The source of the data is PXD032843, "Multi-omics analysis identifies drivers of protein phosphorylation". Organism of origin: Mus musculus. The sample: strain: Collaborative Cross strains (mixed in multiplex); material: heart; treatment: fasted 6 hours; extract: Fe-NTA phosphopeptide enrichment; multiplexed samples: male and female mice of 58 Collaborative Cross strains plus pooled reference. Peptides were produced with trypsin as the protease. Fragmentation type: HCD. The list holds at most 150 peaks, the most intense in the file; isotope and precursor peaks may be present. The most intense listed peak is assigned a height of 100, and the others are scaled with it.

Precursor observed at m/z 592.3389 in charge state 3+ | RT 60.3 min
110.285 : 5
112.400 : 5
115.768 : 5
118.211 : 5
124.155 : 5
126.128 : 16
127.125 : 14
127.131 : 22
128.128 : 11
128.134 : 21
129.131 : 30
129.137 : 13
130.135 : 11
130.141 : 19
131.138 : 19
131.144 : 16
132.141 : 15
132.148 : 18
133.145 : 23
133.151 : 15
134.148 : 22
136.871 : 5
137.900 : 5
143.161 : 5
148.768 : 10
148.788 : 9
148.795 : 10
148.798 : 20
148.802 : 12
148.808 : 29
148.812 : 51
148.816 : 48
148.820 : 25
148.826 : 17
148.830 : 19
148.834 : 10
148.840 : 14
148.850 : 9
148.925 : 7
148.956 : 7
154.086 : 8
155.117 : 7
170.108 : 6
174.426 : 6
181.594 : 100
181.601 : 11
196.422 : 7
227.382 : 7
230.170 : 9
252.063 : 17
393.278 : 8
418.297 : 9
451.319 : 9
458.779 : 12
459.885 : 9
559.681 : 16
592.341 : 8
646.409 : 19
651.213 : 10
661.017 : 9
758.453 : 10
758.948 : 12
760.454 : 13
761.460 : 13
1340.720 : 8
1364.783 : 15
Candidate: (tmtpro)-ILDNRIS(ph)QK(tmtpro)
Match confidence: 90%
Competing matches: -
Formula: C62[13C]14H134N17[15N]4O24P
Theoretical neutral mass: 1773.9999 Da
Precursor mass error: -2.8 ppm
Share of listed intensity explained: 38%
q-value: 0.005
Precursor neutral mass: 1773.995 Da
Order not fixed by the main ion series: L2-D3, I6-Q8
Peak identities: 126.128 [reporter], 127.125 [reporter], 127.131 [reporter], 128.128 [reporter], 128.134 [reporter], 129.131 [reporter], 129.137 [reporter], 130.135 [reporter], 130.141 [reporter], 131.138 [reporter], 131.144 [reporter], 132.141 [reporter], 132.148 [reporter], 133.145 [reporter], 133.151 [reporter], 134.148 [reporter], 418.297 [b1], 451.319 [y1], 458.779 [b5(2+)], 559.681 [prec-98(3+)], 592.341 [prec(3+)], 646.409 [b3], 760.454 [b4]